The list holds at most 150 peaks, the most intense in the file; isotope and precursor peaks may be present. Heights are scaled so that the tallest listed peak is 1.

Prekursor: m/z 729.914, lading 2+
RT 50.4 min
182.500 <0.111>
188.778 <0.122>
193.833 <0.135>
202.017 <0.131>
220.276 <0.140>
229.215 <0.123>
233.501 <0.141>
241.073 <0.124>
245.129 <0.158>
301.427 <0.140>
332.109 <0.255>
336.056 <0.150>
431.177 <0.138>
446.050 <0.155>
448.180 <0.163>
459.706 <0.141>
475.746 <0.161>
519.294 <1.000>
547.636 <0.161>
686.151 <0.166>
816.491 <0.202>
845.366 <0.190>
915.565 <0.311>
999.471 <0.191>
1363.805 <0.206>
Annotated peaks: 332.109 [b3] | 431.177 [b4] | 519.294 [y4] | 816.491 [y7] | 915.565 [y8]
Proposed peptides:
1. ESDVIVALIPFQK - fairly confident
Formula: C68H111N15O20; Theoretical neutral mass: 1457.8130 Da; Intensity explained: 39%; Protein match: GTPase Era (era, Q8KFN3); Location: 87-99; Species: Chlorobaculum tepidum; Observed mass: 1457.813 Da

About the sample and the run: The material is from Chlorobaculum tepidum TLS. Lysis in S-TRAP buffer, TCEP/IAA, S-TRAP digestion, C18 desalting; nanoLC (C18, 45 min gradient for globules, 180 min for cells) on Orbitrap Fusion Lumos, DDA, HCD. Conditions of this sample: material: extracellular sulfur globules; time: 20 hours post incubation. The peptides come from proteins digested with trypsin. Peptide fragmentation: HCD.